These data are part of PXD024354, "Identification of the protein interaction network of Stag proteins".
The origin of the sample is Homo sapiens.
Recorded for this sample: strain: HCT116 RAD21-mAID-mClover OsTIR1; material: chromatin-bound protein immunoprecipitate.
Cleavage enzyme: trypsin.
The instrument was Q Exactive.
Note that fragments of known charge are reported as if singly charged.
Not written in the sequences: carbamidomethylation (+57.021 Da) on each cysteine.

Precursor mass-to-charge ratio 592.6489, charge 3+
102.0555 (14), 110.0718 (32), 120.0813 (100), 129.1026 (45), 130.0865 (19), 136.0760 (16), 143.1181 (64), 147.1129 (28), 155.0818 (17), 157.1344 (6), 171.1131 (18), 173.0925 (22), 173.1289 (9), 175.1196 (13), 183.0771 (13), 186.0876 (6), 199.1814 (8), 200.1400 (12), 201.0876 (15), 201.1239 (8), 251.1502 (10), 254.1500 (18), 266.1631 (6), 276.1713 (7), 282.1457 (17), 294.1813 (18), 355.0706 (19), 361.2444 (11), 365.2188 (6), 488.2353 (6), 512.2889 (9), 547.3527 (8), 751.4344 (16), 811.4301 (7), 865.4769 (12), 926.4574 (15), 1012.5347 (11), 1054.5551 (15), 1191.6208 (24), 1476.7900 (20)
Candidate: EAVATLHKDGIEFAFK
Match probability: 99%
Other contenders: n/a
PTMs: none
Theoretical neutral mass: 1774.9254 Da
Mass error: -0.3 ppm
Intensity explained: 73%
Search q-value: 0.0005
Measured neutral mass: 1774.925 Da
Residues the ladder does not order: E1-A2, A4-L6, G10-E12
Annotation:
  120.0813 immonium F
  143.1181 int. AV-CO
  129.1026 y1-H2O
  110.0718 immonium H
  147.1129 y1
  1191.6208 y10
  173.0925 a2
  1476.7900 y13
  130.0865 y1-NH3
  171.1131 int. AV
  294.1813 y2
  282.1457 b3-H2O
  926.4574 y8
  1054.5551 y9
  201.0876 b2
  102.0555 a1
  183.0771 b2-H2O
  251.1502 int. LH
  512.2889 y4
  276.1713 y2-H2O
  811.4301 y7
  365.2188 y3
  266.1631 int. HK